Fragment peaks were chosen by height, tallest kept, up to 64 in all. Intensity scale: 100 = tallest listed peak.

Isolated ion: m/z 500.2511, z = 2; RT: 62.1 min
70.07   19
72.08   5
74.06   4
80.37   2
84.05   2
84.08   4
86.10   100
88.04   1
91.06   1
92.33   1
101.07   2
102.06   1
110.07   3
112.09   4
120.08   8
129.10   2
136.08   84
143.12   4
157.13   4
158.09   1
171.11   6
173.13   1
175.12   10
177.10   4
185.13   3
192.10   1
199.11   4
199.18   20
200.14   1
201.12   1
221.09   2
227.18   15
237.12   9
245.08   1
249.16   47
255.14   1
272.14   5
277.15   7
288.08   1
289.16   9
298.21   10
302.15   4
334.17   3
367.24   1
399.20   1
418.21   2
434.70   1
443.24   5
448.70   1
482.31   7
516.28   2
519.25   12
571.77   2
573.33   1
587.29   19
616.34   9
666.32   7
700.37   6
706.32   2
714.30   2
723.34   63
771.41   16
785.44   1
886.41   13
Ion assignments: 175.12 y1 +R; 289.16 y2 +N; 418.21 y3 +E; 519.25 y4 +T; 666.32 y5 +F; 723.34 y6 +G; 886.41 y7 +Y; 277.15 b2 +LY; 334.17 b3 +G; 158.09 y1-NH3; 272.14 y2-NH3; 706.32 y6-NH3; 434.70 y7-H2O++; 249.16 a2; 221.09 int. YG; 74.06 immonium T; 84.05 immonium E-H2O; 86.10 immonium L/I; 102.06 immonium E; 112.09 immonium R-NH3; 120.08 immonium F; 136.08 immonium Y
Proposed peptide: LYGFTENR (confidence 0.99)
Elemental formula: C45H66N12O14 | Error: +5.5 ppm | Cleavages seen: 7 of 7 | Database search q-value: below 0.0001 | Protein: Large ribosomal subunit protein mL44 (Mrpl44, Q9CY73) | Residues: 304-311 | Measured neutral mass: 998.488 Da | Order taken from the database: none

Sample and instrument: Taxon: Mus musculus. The sample: strain: F9; tumor type: teratocarcinoma; extract: membrane-enriched fraction. Digestion protease: trypsin. Data were collected with HCD fragmentation on Q Exactive.